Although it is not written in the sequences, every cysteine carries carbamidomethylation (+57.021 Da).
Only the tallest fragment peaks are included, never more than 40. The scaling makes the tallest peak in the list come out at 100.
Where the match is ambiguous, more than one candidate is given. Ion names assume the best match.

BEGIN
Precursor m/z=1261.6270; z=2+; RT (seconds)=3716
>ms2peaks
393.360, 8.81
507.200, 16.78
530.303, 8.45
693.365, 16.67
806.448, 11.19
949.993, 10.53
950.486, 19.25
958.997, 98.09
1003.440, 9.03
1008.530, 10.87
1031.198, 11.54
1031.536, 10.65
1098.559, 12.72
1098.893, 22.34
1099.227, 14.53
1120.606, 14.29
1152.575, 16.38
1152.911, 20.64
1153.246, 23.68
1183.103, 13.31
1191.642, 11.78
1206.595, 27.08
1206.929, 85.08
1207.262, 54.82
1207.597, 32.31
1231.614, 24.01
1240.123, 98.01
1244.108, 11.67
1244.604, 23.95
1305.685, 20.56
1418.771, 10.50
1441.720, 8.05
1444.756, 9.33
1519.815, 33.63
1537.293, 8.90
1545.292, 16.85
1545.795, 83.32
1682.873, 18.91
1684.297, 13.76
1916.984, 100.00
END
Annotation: {"507.200": "b4", "530.303": "y5", "693.365": "y6", "806.448": "y7", "949.993": "y17-H2O 2+", "950.486": "y17-NH3 2+", "958.997": "y17 2+", "1003.440": "b8", "1008.530": "y18 2+", "1120.606": "y10", "1183.103": "y21 2+", "1191.642": "y11", "1305.685": "y12", "1418.771": "y13", "1519.815": "y14", "1682.873": "y15", "1916.984": "y17"}
Potential peptides:
* (carb)-NAMFVPHYTLNANSIIYALNGR - likely, 80%
Precursor neutral mass: 2521.239 Da

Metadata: The protein sample was treated with trypsin for digestion. Instrument: LTQ Orbitrap, CID.